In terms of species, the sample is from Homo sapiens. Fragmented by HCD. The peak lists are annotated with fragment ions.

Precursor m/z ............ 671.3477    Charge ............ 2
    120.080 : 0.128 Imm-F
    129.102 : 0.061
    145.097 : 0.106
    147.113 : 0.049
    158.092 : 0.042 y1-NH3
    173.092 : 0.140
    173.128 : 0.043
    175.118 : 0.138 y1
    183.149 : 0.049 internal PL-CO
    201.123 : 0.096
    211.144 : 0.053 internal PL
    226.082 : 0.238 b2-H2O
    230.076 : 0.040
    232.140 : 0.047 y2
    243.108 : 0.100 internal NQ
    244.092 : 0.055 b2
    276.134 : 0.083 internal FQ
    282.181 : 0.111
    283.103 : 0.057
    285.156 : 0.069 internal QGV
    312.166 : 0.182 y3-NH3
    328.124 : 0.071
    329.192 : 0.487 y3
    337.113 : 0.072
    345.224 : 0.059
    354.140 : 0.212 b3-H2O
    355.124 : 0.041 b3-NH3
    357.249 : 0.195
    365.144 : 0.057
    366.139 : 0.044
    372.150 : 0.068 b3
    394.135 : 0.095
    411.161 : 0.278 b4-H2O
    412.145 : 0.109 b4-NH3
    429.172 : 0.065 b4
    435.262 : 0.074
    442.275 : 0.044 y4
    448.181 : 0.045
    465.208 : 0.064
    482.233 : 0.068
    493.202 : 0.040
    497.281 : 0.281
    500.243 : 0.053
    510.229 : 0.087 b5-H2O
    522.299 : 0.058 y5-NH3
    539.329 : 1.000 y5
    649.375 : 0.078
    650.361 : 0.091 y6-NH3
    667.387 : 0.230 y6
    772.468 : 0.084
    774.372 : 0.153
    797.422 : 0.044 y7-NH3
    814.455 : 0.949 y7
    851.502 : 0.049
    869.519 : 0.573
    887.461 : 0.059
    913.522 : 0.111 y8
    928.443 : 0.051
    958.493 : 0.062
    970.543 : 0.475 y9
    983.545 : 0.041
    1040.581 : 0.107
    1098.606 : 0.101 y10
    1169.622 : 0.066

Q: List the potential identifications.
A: ENQGVFQPLPGR
Confidence: 99%
Competing matches: nothing close